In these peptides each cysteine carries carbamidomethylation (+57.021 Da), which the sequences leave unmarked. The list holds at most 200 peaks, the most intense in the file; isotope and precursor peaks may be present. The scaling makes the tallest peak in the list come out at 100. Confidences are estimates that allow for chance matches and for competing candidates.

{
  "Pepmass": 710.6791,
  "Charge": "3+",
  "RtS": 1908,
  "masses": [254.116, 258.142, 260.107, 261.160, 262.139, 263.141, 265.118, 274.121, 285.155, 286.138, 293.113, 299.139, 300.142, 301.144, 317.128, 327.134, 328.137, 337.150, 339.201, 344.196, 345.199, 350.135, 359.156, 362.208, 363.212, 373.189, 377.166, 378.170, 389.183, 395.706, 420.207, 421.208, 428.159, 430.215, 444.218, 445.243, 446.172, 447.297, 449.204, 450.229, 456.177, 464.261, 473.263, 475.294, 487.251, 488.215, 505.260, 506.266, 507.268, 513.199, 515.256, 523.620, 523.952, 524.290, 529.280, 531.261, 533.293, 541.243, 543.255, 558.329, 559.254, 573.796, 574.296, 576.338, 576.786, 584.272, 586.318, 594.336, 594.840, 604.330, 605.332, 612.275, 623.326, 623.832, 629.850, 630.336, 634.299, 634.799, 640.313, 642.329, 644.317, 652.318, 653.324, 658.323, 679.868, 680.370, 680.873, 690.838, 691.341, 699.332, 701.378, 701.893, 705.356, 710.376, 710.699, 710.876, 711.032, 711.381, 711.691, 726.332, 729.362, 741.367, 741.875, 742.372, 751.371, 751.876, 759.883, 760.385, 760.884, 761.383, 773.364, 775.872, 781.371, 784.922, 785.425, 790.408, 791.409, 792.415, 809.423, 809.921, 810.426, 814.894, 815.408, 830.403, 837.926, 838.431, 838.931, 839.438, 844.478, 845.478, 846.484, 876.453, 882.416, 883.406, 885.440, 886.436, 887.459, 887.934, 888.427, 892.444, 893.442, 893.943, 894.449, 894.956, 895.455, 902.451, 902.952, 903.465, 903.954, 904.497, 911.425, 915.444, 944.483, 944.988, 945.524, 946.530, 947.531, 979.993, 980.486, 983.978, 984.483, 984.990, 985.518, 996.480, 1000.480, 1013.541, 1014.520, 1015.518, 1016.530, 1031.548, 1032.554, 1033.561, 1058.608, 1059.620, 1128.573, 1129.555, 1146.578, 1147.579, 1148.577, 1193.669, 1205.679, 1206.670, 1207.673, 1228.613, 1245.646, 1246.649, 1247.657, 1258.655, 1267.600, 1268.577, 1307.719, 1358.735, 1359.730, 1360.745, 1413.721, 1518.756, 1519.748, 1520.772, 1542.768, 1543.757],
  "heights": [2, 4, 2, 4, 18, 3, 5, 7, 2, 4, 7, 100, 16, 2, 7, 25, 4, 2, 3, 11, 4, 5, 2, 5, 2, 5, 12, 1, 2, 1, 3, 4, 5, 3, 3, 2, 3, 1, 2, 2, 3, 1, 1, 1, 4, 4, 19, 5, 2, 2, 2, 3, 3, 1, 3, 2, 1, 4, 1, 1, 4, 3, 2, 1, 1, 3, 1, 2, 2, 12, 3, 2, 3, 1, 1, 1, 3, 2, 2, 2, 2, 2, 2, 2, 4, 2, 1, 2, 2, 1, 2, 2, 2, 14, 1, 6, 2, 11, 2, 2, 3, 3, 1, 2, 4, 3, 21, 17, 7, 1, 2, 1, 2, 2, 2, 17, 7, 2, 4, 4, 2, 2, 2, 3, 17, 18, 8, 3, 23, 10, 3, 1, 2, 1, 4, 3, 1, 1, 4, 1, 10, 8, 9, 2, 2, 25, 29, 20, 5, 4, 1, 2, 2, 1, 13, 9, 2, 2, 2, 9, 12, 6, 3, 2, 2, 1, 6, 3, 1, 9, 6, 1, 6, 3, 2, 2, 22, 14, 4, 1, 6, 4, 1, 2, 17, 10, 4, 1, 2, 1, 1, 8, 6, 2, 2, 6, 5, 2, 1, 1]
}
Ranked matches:
* YYEGVCLVDQLWVKDDK | near certain, 99%
Formula: C97H144N22O30S
Precursor mass error: +0.7 ppm
Bond coverage: 14 of 16
Protein's organism: Myxococcus xanthus
Measured neutral mass: 2129.015 Da
Explained peaks:
mz,ion
260.107,internal-VC
262.139,y2
263.141,y2+i
265.118,internal-YE-CO
274.121,internal-CL
286.138,internal-EGV
293.113,internal-YE
299.139,a2
300.142,a2+i
301.144,a2+2i
317.128,internal-GVC
327.134,b2
328.137,b2+i
350.135,internal-YEG
359.156,y3-H2O
373.189,internal-VCL
377.166,y3
378.170,y3+i
395.706,y6^2
430.215,internal-GVCL
446.172,internal-EGVC
449.204,internal-YEGV
456.177,b3
487.251,y4-H2O
488.215,internal-CLVD
505.260,y4
506.266,y4+i
507.268,y4+2i
513.199,b4
529.280,internal-WVKD
543.255,internal-DQLW
573.796,y9^2
574.296,y9^2+i
586.318,y5-H2O
604.330,y5
605.332,y5+i
623.326,y10^2
623.832,y10^2+i
679.868,y11^2
680.370,y11^2+i
680.873,y11^2+2i
751.371,y12-NH3^2
751.876,y12-NH3^2+i
759.883,y12^2
760.385,y12^2+i
760.884,y12^2+2i
761.383,y12^2+3i
790.408,y6
791.409,y6+i
792.415,y6+2i
809.423,y13^2
809.921,y13^2+i
810.426,y13^2+2i
837.926,y14^2
838.431,y14^2+i
838.931,y14^2+2i
839.438,y14^2+3i
893.442,y15-H2O^2
893.943,y15-H2O^2+i
894.449,y15-H2O^2+2i
894.956,y15-H2O^2+3i
902.451,y15^2
902.952,y15^2+i
983.978,y16^2
984.483,y16^2+i
984.990,y16^2+2i
1013.541,y8-H2O
1014.520,y8-NH3
1015.518,y8-NH3+i
1016.530,y8-NH3+2i
1031.548,y8
1032.554,y8+i
1033.561,y8+2i
1128.573,y9-H2O
1129.555,y9-NH3
1146.578,y9
1147.579,y9+i
1148.577,y9+2i
1228.613,y10-NH3
1245.646,y10
1246.649,y10+i
1247.657,y10+2i
1358.735,y11
1359.730,y11+i
1360.745,y11+2i
1518.756,y12
1519.748,y12+i
Apparently also in the isolation window: LTFLTPTLITGDK [z=2] - b3 362.208, y4 420.207, b4 475.294, y5 533.293, b5 576.338, y8 844.478, y9 945.524, y10 1058.608, y11 1205.679

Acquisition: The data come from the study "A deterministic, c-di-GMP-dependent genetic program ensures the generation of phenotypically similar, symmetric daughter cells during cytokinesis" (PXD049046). Origin (species): Myxococcus xanthus. Recorded for this sample: material: cells; treatment: biotin 100 µM and cephalexin 35 µg/ml; time: 4 h; medium: 1% CTT liquid medium; extract: streptavidin enrichment of biotinylated proteins, on-bead tryptic digest. Proteolysis: trypsin. Instrument = Orbitrap Exploris 480; fragmentation = HCD.